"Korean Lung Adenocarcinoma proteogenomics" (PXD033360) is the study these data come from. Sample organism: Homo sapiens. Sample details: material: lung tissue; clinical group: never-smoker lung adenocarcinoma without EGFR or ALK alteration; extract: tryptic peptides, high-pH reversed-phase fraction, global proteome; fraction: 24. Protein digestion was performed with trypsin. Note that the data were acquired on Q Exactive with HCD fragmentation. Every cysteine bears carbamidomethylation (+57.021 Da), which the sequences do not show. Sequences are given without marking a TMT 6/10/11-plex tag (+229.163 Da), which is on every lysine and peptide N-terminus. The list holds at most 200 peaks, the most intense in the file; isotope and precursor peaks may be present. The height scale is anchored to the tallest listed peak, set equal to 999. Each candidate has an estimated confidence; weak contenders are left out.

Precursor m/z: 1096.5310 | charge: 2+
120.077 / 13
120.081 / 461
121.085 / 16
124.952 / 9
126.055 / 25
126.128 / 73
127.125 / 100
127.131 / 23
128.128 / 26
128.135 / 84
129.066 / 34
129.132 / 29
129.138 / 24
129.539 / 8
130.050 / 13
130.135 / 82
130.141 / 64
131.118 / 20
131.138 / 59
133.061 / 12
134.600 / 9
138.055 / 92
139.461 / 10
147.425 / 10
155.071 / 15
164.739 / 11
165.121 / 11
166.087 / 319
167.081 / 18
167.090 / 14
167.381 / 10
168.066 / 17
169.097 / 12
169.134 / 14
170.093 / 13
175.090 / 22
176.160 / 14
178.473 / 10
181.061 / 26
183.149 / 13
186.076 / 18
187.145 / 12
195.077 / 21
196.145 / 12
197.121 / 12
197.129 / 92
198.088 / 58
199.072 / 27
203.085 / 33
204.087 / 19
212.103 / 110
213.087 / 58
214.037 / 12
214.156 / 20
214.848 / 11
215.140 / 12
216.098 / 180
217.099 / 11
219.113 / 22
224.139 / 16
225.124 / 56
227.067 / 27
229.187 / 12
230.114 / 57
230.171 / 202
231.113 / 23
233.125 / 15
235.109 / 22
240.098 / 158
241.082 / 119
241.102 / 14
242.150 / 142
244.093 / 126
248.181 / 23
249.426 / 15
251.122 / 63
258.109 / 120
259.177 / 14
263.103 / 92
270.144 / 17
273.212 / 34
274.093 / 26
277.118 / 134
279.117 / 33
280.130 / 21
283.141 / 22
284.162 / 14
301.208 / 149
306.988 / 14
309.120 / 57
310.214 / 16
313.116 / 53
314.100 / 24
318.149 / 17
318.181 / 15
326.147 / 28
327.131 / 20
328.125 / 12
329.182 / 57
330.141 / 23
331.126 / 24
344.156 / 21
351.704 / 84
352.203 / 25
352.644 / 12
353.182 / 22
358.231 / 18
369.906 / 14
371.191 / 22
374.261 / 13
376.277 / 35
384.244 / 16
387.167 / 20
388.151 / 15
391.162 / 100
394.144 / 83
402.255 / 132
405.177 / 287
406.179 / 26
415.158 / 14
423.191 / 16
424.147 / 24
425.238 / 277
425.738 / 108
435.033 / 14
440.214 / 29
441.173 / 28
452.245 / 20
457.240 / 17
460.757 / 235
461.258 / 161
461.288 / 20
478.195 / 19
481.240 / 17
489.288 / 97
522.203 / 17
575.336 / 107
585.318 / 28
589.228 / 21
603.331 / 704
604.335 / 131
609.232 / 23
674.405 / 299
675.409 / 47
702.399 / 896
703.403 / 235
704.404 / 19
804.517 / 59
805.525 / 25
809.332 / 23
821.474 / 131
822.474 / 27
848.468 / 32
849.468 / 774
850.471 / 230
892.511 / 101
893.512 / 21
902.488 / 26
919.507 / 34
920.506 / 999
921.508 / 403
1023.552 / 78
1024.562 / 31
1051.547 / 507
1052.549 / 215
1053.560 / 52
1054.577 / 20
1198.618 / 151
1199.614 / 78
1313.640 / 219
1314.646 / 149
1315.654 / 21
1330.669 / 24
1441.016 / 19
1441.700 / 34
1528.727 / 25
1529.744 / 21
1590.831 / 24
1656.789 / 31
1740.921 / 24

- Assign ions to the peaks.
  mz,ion
120.08,immonium F
121.09,immonium F isotope
126.13,reporter
127.13,reporter
127.13,reporter
128.13,reporter
128.14,reporter
129.13,reporter
129.14,reporter
130.14,reporter
130.14,reporter
131.14,reporter
166.09,y1
167.09,y1 isotope
175.09,internal AM-CO
198.09,internal QS-H2O
203.09,internal AM
214.16,internal QI-CO
216.10,internal QS
217.10,internal QS isotope
219.11,internal FA
230.11,internal QE-CO
230.17,cleaved tag
235.11,internal FD-CO
240.10,internal QE-H2O
241.10,internal QE-H2O isotope
242.15,internal QI
244.09,internal DQ
251.12,internal MF-CO
258.11,internal QE
263.10,internal FD
273.21,a1
277.12,y2-H2O
279.12,internal MF
301.21,b1
313.12,internal DQS-H2O
318.18,internal VFA
326.15,internal QSQ-H2O
329.18,internal SQI
331.13,internal DQS
344.16,internal QSQ
353.18,internal IQE-H2O
371.19,internal IQE
374.26,a2
384.24,b2-H2O
391.16,internal FDQ
394.14,internal MFD
402.26,b2
405.18,y3-H2O
406.18,y3-H2O isotope
423.19,y3
457.24,internal QSQI
461.29,a3
478.20,internal FDQS
489.29,b3
522.20,internal MFDQ
575.34,a4
585.32,b4-H2O
603.33,b4
604.34,b4 isotope
674.41,a5
675.41,a5 isotope
702.40,b5
703.40,b5 isotope
704.40,b5 2nd isotope
821.47,a6
822.47,a6 isotope
849.47,b6
850.47,b6 isotope
892.51,a7
893.51,a7 isotope
902.49,b7-H2O
920.51,b7
921.51,b7 isotope
1023.55,a8
1024.56,a8 isotope
1051.55,b8
1052.55,b8 isotope
1053.56,b8 2nd isotope
1198.62,b9
1199.61,b9 isotope
1313.64,b10
1314.65,b10 isotope
1315.65,b10 2nd isotope
1441.70,b11
1528.73,b12
1529.74,b12 isotope
1656.79,b13

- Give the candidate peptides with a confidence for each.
  ATSNVFAMFDQSQIQEF (prob. 99%)

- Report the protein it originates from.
  Myosin regulatory light polypeptide 9 (MYL9, P24844), residues 18 to 34; number of other genes with the same peptide: 2.

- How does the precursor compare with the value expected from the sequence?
  With a calculated m/z of 1096.5302, the error comes to +0.7 ppm.

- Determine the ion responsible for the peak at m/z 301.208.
  The ion observed at m/z 301.208 is b1. It represents the first residue (A), charge 1+.

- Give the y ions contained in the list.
  y1 and y3.